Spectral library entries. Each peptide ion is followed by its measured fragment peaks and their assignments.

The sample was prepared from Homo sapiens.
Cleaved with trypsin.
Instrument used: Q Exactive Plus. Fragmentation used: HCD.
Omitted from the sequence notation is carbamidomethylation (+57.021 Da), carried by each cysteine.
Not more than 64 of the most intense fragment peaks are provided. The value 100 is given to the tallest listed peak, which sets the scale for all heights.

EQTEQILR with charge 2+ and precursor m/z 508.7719
70.619	8	?
72.081	27	?
73.047	7	?
74.061	17	Imm-T
84.045	33	Imm-E-H2O
84.081	9	?
86.097	36	Imm-L/I
91.058	17	?
101.071	8	Imm-Q
102.055	31	a1
110.071	11	?
120.081	10	?
129.066	47	?
129.102	18	?
136.075	7	?
147.076	14	?
147.113	7	?
158.092	7	y1-NH3
167.055	9	?
175.119	55	y1
187.106	13	?
195.076	7	?
199.180	19	int(IL-CO)
212.103	15	?
213.086	9	int(TE-H2O)
223.071	9	?
227.175	14	int(IL)
231.096	15	int(TE)
240.097	61	b2-H2O
241.081	10	b2-NH3
242.149	9	int(QI)
258.107	15	b2
288.202	46	y2
323.134	15	?
324.119	7	?
341.145	17	b3-H2O
359.154	9	b3
374.178	8	?
401.286	41	y3
403.980	12	?
419.987	12	?
420.994	24	?
421.992	41	?
422.988	15	?
442.673	8	?
452.173	13	?
457.678	14	?
463.683	7	?
470.179	14	?
472.686	31	?
478.689	25	?
479.183	10	?
487.693	84	?
494.702	8	?
500.702	21	?
512.318	8	y4-NH3
513.252	6	?
529.345	65	y4
640.373	9	y5-H2O
658.387	42	y5
692.319	17	?
747.350	22	?
759.434	100	y6
791.386	11	?
Confidence in the match: 0.99

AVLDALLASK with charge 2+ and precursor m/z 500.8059
70.066	18	?
70.713	15	?
72.081	53	Imm-V
84.081	6	Imm-K-NH3
86.097	89	Imm-L/I
120.081	15	?
129.102	13	y1-H2O
136.076	12	?
143.118	100	a2
147.113	12	y1
171.113	47	b2
300.155	20	int(LDA)
305.182	14	y3
418.266	13	y4
460.251	7	?
602.384	18	y6
717.417	27	y7
830.495	53	y8
Confidence in the match: 0.99

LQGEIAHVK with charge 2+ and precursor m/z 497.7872
70.472	4	?
70.477	2	?
71.086	4	?
72.081	7	Imm-V
84.045	3	Imm-E-H2O
84.081	3	Imm-K-NH3
85.101	4	?
86.097	100	Imm-L/I
110.071	6	Imm-H
129.102	5	y1-H2O
130.086	4	y1-NH3
131.118	31	?
147.064	3	?
147.113	6	y1
185.164	5	?
208.096	4	?
225.123	11	b2-NH3
242.150	21	b2
246.181	5	y2
383.238	11	y3
432.240	13	y8-H2O++
432.734	15	y8-NH3++
454.278	9	y4
480.266	11	?
508.252	10	?
567.360	6	y5
579.326	3	?
607.320	14	?
649.292	3	?
718.353	4	?
753.425	51	y7
864.463	11	y8-NH3
865.456	5	?
881.483	3	y8
Confidence in the match: 0.99